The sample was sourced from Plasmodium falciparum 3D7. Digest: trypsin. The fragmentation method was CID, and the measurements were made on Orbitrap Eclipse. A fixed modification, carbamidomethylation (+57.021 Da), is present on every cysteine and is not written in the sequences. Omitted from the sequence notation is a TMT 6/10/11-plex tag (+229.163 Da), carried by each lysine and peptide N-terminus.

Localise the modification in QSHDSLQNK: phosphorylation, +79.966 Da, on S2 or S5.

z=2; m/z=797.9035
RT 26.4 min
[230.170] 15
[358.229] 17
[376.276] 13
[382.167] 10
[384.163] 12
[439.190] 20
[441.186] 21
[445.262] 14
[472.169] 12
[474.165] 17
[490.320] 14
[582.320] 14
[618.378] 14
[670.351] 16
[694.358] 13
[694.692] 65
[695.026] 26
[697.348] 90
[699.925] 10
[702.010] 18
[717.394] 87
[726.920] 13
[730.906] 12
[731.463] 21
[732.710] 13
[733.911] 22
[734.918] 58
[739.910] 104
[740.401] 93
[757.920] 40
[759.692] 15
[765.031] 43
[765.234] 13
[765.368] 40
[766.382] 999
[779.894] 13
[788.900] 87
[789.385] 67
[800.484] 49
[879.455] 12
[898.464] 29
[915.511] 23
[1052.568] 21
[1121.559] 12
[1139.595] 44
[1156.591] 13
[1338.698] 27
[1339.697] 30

Modified at S5: QSHDS[Phospho]LQNK. Fits S5, not S2: b(2) at 445.262, b(4) at 697.348 and y(5) at 898.464.

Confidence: 0.99
Assignments: whole tag 230.170, b(1) 358.229, y(1) 376.276, b(2) 445.262, y(2) 490.320, b(3) 582.320, y(3) 618.378, b(4) 697.348, y(4) 731.463, prec-H2O++ 788.900, prec-NH3++ 789.385, y(5)-H3PO4 800.484, b(6)-H3PO4 879.455, y(5) 898.464, y(6)-H3PO4 915.511, y(7)-H3PO4 1052.568, b(8)-H3PO4 1121.559, y(8)-H3PO4 1139.595